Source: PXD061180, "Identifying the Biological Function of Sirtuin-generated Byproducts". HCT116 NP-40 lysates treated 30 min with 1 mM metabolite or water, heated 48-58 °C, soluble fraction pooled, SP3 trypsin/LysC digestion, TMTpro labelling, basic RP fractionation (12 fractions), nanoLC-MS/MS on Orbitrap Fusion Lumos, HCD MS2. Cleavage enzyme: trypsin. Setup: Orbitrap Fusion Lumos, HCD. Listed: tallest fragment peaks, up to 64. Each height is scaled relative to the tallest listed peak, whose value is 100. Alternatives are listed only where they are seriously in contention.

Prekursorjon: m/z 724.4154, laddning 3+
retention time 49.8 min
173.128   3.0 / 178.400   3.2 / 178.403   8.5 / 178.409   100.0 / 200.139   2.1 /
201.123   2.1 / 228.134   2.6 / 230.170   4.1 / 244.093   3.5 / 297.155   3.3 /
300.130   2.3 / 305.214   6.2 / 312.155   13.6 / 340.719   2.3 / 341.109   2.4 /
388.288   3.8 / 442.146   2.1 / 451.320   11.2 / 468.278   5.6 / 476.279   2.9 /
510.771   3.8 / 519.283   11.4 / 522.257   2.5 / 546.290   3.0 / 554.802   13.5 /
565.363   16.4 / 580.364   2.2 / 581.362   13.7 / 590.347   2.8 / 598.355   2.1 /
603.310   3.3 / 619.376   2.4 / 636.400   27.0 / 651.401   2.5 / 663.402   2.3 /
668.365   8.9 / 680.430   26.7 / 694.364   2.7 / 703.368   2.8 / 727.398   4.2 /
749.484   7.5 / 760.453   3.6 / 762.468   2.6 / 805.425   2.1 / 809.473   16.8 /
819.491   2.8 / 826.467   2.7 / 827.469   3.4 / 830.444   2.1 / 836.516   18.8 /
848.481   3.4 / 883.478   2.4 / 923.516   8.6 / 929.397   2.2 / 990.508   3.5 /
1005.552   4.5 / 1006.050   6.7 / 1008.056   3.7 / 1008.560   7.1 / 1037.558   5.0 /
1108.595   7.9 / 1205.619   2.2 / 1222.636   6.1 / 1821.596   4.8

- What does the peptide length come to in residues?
  Number of residues: 14.

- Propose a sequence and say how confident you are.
  (tmtpro)-YLVENNANISIANK(tmtpro)
Reliability: very strong

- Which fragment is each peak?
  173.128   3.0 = n/a / 178.400   3.2 = n/a / 178.403   8.5 = n/a / 178.409   100.0 = n/a / 200.139   2.1 = n/a /
201.123   2.1 = n/a / 228.134   2.6 = n/a / 230.170   4.1 = n/a / 244.093   3.5 = n/a / 297.155   3.3 = n/a /
300.130   2.3 = int NNA / 305.214   6.2 = tag ion / 312.155   13.6 = n/a / 340.719   2.3 = n/a / 341.109   2.4 = n/a /
388.288   3.8 = n/a / 442.146   2.1 = n/a / 451.320   11.2 = y1 / 468.278   5.6 = b1 / 476.279   2.9 = n/a /
510.771   3.8 = n/a / 519.283   11.4 = n/a / 522.257   2.5 = n/a / 546.290   3.0 = n/a / 554.802   13.5 = n/a /
565.363   16.4 = y2 / 580.364   2.2 = n/a / 581.362   13.7 = b2 / 590.347   2.8 = n/a / 598.355   2.1 = n/a /
603.310   3.3 = n/a / 619.376   2.4 = y3-NH3 / 636.400   27.0 = y3 / 651.401   2.5 = n/a / 663.402   2.3 = n/a /
668.365   8.9 = n/a / 680.430   26.7 = b3 / 694.364   2.7 = n/a / 703.368   2.8 = n/a / 727.398   4.2 = n/a /
749.484   7.5 = y4 / 760.453   3.6 = n/a / 762.468   2.6 = n/a / 805.425   2.1 = n/a / 809.473   16.8 = b4 /
819.491   2.8 = y5-NH3 / 826.467   2.7 = n/a / 827.469   3.4 = n/a / 830.444   2.1 = n/a / 836.516   18.8 = y5 /
848.481   3.4 = n/a / 883.478   2.4 = n/a / 923.516   8.6 = b5 / 929.397   2.2 = n/a / 990.508   3.5 = n/a /
1005.552   4.5 = n/a / 1006.050   6.7 = n/a / 1008.056   3.7 = n/a / 1008.560   7.1 = n/a / 1037.558   5.0 = b6 /
1108.595   7.9 = b7 / 1205.619   2.2 = b8-NH3 / 1222.636   6.1 = b8 / 1821.596   4.8 = n/a

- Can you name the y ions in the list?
  y1, y2, y3, y4 and y5.

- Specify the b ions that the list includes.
  b1, b2, b3, b4, b5, b6, b7 and b8.

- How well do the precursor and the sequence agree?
  Since the calculated m/z is 724.4154, the error works out to 0.0 ppm.

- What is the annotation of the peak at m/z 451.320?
  Assignment for m/z 451.320: y1, i.e. the last residue (K), charge 1+.